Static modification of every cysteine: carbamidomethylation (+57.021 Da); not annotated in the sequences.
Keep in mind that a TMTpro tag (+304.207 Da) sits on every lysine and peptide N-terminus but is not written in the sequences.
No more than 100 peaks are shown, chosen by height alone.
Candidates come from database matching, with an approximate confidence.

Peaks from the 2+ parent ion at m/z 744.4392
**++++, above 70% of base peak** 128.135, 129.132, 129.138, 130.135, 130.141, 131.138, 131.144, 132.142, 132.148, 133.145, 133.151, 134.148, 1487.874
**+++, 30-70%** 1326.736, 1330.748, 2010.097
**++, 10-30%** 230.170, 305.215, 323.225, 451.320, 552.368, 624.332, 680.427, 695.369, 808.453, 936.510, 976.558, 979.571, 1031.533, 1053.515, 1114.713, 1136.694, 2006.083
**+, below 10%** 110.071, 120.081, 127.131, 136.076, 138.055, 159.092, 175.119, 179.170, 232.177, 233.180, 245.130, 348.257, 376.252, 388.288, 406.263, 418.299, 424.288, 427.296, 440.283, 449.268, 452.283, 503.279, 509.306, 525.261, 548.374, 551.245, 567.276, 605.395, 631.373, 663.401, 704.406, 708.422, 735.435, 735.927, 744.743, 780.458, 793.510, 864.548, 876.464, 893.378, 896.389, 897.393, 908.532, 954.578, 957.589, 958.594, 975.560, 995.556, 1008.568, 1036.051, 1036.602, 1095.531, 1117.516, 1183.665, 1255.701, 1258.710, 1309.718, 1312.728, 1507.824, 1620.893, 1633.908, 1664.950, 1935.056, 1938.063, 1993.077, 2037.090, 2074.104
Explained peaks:
Imm-F: 120.081
tag reporter: 127.131
tag reporter: 128.135
tag reporter: 129.132
tag reporter: 129.138
tag reporter: 130.135
tag reporter: 130.141
tag reporter: 131.138
tag reporter: 131.144
tag reporter: 132.142
tag reporter: 132.148
tag reporter: 133.145
tag reporter: 133.151
tag reporter: 134.148
intact tag: 305.215
a1: 424.288
y1: 451.320
b1: 452.283
b2: 509.306
y2: 552.368
b3: 624.332
y3-17: 663.401
y3: 680.427
b4: 695.369
precursor-18^2+: 735.435
precursor-17^2+: 735.927
a5: 780.458
y4: 793.510
b5: 808.453
y5: 864.548
b6: 936.510
y6: 979.571
y7: 1036.602
precursor: 1487.874
Top candidate: FGDAIQTK - high
PTMs: only the fixed ones | Calculated mass: 1486.8641 Da | Mass error: -0.2 ppm | Backbone bonds with an ion: 7 of 7 | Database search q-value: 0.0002 | Source protein: Golgin B1 (Golgb1, G3V6A8) | Location: 2192-2199 | Species: Rattus norvegicus | Observed mass: 1486.864 Da | Order not fixed by the main ion series: none

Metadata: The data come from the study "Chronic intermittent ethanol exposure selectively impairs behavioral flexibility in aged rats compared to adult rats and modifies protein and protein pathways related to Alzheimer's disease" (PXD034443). Organism: Rattus norvegicus. Experimental condition: material: hippocampus; time: aged (70 weeks old at start); tmt mix: ethanol gavage and water gavage rats; fraction: 8. Enzymatic digestion was performed using trypsin. Mass spectrometer: Q Exactive HF.